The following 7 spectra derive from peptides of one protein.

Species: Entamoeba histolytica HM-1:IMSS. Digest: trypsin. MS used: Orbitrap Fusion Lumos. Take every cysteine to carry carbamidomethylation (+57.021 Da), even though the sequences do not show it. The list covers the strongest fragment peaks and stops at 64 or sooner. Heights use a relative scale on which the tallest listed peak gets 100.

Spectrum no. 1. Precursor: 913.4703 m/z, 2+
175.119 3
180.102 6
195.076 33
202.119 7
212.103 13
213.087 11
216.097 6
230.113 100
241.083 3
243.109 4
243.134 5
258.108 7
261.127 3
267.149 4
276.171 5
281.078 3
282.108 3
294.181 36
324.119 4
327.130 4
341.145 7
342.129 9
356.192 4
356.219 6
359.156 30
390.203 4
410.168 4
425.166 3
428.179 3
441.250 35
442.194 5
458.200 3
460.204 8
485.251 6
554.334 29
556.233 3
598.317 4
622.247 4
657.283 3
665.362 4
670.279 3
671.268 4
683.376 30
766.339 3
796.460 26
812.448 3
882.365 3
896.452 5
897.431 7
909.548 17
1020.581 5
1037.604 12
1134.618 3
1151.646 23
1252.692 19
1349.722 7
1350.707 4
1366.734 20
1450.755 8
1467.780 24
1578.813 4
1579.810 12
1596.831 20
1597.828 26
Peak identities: y2 (294.181) | y3 (441.250) | y4 (554.334) | y5 (683.376) | y6 (796.460) | y7 (909.548) | y8 (1037.604) | y9 (1151.646) | y10 (1252.692) | y11 (1366.734) | y12 (1467.780) | y13 (1596.831) | b2 (230.113) | b3 (359.156) | b4 (460.204) | y2-18 (276.171) | y5-18 (665.362) | y8-17 (1020.581) | y9-17 (1134.618) | y11-17 (1349.722) | y12-17 (1450.755) | y13-18 (1578.813) | y13-17 (1579.810) | b2-18 (212.103) | b2-17 (213.087) | b3-18 (341.145) | b3-17 (342.129) | b4-18 (442.194) | b5-18 (556.233) | b6-18 (657.283) | a2 (202.119) | int TN (216.097) | int NQ (243.109) | int LE (243.134) | int QE (258.108) | int NQL (356.192) | int LLE (356.219) | int ELF (390.203) | int NTNQ (458.200) | y13 M+1 (1597.828)
Best candidate: TQETNTNQLLELFFK - 99%

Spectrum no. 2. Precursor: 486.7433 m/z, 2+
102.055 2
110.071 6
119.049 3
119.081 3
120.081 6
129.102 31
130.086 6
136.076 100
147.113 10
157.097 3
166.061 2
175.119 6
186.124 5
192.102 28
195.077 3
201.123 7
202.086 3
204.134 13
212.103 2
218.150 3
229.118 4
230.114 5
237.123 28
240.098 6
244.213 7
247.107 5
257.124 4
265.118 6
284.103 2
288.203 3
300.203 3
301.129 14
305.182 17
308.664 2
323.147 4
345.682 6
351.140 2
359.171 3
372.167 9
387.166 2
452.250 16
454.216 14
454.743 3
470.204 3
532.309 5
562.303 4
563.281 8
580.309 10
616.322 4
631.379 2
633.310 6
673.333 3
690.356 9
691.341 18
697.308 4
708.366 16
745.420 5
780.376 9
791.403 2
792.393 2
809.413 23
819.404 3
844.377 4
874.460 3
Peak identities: y1 (147.113) | y2 (204.134) | y3 (305.182) | y4 (452.250) | y5 (580.309) | y6 (708.366) | y7 (809.413) | b2 (265.118) | y1-18 (129.102) | y1-17 (130.086) | y2-18 (186.124) | y5-18 (562.303) | y5-17 (563.281) | y6-18 (690.356) | y6-17 (691.341) | y6-18^2+ (345.682) | y7-18 (791.403) | y7-17 (792.393) | b2-18 (247.107) | a2 (237.123) | int TQ-18 (212.103) | int TQ (230.114) | int QQ (257.124) | imm F (120.081) | imm Y (136.076)
Best candidate: YTQQFTGK - 99%
Probably co-isolated: VENVAGVASK/2 at m/z 487.27, with b2 (229.118) | y6 (532.309) | y7 (631.379) | y8 (745.420) | y9 (874.460)

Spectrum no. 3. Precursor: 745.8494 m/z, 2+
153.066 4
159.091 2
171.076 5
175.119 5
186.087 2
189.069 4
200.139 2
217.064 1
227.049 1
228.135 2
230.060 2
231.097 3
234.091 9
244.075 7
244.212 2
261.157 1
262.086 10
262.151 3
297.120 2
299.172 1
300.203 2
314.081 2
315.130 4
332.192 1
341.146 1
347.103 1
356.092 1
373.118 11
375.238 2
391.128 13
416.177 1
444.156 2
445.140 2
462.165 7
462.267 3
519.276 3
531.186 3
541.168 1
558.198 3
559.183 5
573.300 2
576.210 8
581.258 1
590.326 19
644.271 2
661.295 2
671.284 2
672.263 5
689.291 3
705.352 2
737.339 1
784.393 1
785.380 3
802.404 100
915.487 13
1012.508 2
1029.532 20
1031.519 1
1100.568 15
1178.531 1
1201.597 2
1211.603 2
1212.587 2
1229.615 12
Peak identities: y1 (175.119) | y2 (262.151) | y3 (375.238) | y4 (462.267) | y5 (590.326) | y6 (705.352) | y7 (802.404) | y8 (915.487) | y9 (1029.532) | y10 (1100.568) | y11 (1229.615) | b2 (262.086) | b3 (391.128) | b4 (462.165) | b5 (576.210) | b6 (689.291) | y5-17 (573.300) | y7-18 (784.393) | y7-17 (785.380) | y9-17 (1012.508) | y11-18 (1211.603) | y11-17 (1212.587) | b2-18 (244.075) | b3-18 (373.118) | b4-18 (444.156) | b5-18 (558.198) | b5-17 (559.183) | b6-18 (671.284) | b6-17 (672.263) | a2 (234.091) | a6 (661.295) | parent-17^2+ (737.339) | int AN (186.087) | int NI-28 (200.139) | int NI (228.135) | int TE (231.097) | int EAN-18 (297.120) | int ANI (299.172) | int EAN (315.130) | int PDQ (341.146) | int TEAN (416.177)
Best candidate: CTEANIPDQSLSR - 99%

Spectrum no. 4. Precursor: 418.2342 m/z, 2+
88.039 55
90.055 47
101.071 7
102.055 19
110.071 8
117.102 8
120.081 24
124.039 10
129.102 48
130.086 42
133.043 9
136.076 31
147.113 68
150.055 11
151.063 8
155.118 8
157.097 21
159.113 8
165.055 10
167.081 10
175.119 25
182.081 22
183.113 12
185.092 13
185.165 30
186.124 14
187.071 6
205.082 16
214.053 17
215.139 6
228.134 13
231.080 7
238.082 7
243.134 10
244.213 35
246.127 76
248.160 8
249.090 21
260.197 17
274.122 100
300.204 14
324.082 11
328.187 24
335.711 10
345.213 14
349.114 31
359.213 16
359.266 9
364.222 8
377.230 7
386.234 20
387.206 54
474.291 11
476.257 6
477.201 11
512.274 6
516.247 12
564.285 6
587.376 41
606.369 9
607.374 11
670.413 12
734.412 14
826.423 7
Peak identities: y1 (147.113) | y2 (260.197) | y3 (359.266) | y4 (474.291) | y5 (587.376) | y6 (734.412) | b2 (249.090) | b4 (477.201) | y1-18 (129.102) | y1-17 (130.086) | y6-64 (670.413) | b2-64 (185.092) | b2-18 (231.080) | b5-64 (512.274) | parent-64^2+ (386.234) | imm D (88.039)
Best candidate: TM(+15.99)LDVIK - 99%

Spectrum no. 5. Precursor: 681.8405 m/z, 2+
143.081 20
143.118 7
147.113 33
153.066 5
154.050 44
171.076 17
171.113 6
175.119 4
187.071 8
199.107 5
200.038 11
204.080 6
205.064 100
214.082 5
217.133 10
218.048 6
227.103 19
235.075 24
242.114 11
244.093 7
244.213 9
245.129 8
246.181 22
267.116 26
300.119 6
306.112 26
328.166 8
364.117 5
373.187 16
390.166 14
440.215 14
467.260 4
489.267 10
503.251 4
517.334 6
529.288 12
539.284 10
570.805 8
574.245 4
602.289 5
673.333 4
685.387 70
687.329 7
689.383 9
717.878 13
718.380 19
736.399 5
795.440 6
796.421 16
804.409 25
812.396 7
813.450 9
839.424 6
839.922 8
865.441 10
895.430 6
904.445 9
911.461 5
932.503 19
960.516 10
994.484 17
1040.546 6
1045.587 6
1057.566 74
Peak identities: y1 (147.113) | y2 (246.181) | y4 (489.267) | y6 (685.387) | y7 (813.450) | y8 (960.516) | y9 (1057.566) | y9^2+ (529.288) | b2 (205.064) | b3 (306.112) | y7-18 (795.440) | y7-17 (796.421) | y9-17 (1040.546) | y10-18^2+ (570.805) | b3-64 (242.114) | parent-17^2+ (673.333) | int TP-28 (171.113) | int TP (199.107) | int PF-28 (217.133) | int NE (244.093) | int PF (245.129) | int PFQ (373.187) | int PVNE (440.215) | int PVNEV (539.284)
Best candidate: M(+15.99)GTPFQPVNEVK - 99%

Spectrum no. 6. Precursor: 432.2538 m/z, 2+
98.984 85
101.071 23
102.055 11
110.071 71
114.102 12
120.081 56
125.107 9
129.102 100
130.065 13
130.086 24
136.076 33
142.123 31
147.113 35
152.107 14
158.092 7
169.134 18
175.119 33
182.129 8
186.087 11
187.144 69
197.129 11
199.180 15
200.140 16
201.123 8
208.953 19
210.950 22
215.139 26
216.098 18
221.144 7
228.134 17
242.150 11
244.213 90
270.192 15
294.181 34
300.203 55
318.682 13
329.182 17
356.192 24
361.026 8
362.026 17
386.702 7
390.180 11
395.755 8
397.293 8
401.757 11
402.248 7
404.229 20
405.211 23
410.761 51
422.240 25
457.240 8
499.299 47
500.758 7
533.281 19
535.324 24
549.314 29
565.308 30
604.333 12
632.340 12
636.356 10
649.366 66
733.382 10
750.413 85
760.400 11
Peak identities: y1 (147.113) | y2 (294.181) | y3 (422.240) | y4 (535.324) | y5 (649.366) | y6 (750.413) | b2 (215.139) | b3 (329.182) | y1-18 (129.102) | y1-17 (130.086) | y3-18 (404.229) | y3-17 (405.211) | y5-17 (632.340) | y6-17 (733.382) | b2-18 (197.129) | a2 (187.144) | int NIQ (356.192) | int TNIQ (457.240) | imm Q (101.071) | imm F (120.081)
Best candidate: LTNIQFK - 99%

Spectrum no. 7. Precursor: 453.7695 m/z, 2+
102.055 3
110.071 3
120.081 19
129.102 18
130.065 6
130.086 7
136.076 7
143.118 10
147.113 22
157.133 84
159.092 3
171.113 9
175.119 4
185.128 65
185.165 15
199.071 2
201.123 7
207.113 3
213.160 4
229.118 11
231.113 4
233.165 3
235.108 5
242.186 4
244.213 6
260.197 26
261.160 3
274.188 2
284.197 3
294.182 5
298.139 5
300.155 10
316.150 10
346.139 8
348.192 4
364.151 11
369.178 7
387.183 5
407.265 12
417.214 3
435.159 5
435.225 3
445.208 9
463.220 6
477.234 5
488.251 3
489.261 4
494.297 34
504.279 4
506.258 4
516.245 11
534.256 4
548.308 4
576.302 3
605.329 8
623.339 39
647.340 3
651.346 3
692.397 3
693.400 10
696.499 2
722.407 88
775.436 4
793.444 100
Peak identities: y1 (147.113) | y2 (260.197) | y3 (407.265) | y4 (494.297) | y5 (623.339) | y6 (722.407) | y7 (793.444) | b2 (185.128) | b3 (284.197) | b6 (647.340) | y1-18 (129.102) | y1-17 (130.086) | y2-18 (242.186) | y5-18 (605.329) | y7-18 (775.436) | a2 (157.133) | int AV-28 (143.118) | int AV (171.113) | int VE-28 (201.123) | int SF-28 (207.113) | int VE (229.118) | int FL-28 (233.165) | int SF (235.108) | int FL (261.160) | int VES-18 (298.139) | int AVE (300.155) | int VES (316.150) | int ESF-18 (346.139) | int SFL (348.192) | int ESF (364.151) | int VESF (463.220) | int ESFL (477.234) | imm E (102.055) | imm F (120.081)
Best candidate: IAVESFLK - 99%

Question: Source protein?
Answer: Rap-GAP domain-containing protein (EHI_138990, B1N3Q0).

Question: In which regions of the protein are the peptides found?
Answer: MGTPFQPVNEVK (1-12), YTQQFTGK (21-28), TMLDVIK (89-95), TQETNTNQLLELFFK (194-208), IAVESFLK (306-313), LTNIQFK (334-340), CTEANIPDQSLSR (962-974).

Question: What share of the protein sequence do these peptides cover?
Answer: The peptides include 70 of the 1386 residues of the protein (5%).